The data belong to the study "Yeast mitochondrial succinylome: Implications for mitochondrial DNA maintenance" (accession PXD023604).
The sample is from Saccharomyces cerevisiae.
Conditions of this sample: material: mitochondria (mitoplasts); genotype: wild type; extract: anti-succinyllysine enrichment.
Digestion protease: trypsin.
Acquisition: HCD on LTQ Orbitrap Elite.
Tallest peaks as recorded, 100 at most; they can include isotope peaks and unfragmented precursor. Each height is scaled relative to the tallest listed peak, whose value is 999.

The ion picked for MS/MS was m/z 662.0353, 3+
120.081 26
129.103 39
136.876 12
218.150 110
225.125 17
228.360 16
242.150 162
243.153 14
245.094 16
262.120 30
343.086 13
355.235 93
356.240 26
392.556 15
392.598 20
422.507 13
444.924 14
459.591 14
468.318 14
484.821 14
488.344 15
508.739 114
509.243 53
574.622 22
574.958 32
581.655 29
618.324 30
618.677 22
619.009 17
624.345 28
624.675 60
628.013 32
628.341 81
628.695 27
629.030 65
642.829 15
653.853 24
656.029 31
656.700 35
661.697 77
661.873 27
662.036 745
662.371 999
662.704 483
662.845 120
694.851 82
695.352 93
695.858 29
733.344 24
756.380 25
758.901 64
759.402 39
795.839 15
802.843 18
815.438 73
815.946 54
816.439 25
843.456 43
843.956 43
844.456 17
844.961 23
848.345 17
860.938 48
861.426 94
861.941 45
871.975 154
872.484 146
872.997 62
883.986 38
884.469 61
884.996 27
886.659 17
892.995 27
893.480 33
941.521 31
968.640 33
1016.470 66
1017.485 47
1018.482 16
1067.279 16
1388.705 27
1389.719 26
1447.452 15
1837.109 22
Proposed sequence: LQLLKPFKPWDGK[Succinyl]DAK
P(correct): 90%
Mods: succinylation on K13; Chemical formula: C94H146N22O25; Theoretical neutral mass: 1983.0829 Da; Precursor mass error: +0.6 ppm; Source protein: Aconitate hydratase, mitochondrial (ACO1, P19414); Position in protein: 562-577; Measured neutral mass: 1983.084 Da; Stretches of unproven order: P6-K8, P9-W10, D11-D14, A15-K16
Identified fragments:
immonium F 120.081
y1-H2O 129.103
y2 218.150
b2-NH3 225.125
b2 242.150
b2 iso1 243.153
b3 355.235
b3 iso1 356.240
b4 468.318
b8^2+ 484.821
y8^2+ 508.739
y8^2+ iso1 509.243
y14^3+ 581.655
y15^3+ 624.345
y15^3+ iso1 624.675
parent-H2O^3+ 656.029
parent^3+ 662.036
parent^3+ iso1 662.371
parent^3+ iso2 662.704
y11^2+ 694.851
y11^2+ iso1 695.352
y11^2+ iso2 695.858
y6 733.344
y12^2+ 758.901
y12^2+ iso1 759.402
y13^2+ 815.438
y13^2+ iso1 815.946
y14^2+ 871.975
y14^2+ iso1 872.484
b14^2+ 883.986
b8 968.640
y8 1016.470
y11 1388.705
y11 iso1 1389.719